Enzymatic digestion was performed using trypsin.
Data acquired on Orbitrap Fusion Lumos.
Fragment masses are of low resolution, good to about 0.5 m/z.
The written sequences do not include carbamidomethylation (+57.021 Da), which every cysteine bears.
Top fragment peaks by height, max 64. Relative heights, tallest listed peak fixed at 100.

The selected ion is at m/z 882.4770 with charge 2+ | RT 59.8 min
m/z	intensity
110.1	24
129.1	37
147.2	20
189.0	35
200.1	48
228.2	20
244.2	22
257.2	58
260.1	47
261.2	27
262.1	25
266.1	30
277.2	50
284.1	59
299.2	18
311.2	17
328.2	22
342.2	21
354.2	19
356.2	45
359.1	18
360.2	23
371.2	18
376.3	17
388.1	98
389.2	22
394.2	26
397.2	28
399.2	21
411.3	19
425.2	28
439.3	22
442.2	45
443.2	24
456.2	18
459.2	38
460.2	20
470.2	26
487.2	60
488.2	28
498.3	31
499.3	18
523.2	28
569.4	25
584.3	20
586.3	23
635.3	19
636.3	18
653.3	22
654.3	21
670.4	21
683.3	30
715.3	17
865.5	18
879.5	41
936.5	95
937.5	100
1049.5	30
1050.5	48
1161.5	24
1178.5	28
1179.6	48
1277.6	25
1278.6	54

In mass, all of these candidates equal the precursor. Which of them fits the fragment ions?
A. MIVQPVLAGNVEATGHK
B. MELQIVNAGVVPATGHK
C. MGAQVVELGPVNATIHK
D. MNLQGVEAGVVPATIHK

Option: C; peptide: MGAQVVELGPVNATIHK. b and y ions matched to peaks: 4 for A, 7 for B, 17 for C and 8 for D.

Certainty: firm, 99%
Peaks accounted for:
* 110.1 = H immonium
* 129.1 = y1-H2O+
* 147.2 = y1+
* 189.0 = b2+
* 260.1 = b3+
* 266.1 = y2-H2O+
* 284.1 = y2+
* 360.2 = a4+
* 371.2 = b4-NH3+
* 388.1 = b4+
* 389.2 = b4+ isotope
* 397.2 = y3+
* 459.2 = a5+
* 470.2 = b5-NH3+
* 487.2 = b5+
* 498.3 = y4+
* 569.4 = y5+
* 586.3 = b6+
* 683.3 = y6+
* 715.3 = b7+
* 879.5 = y8+
* 936.5 = y9+
* 1049.5 = y10+
* 1178.5 = b12-NH3+ or y11+
* 1277.6 = y12+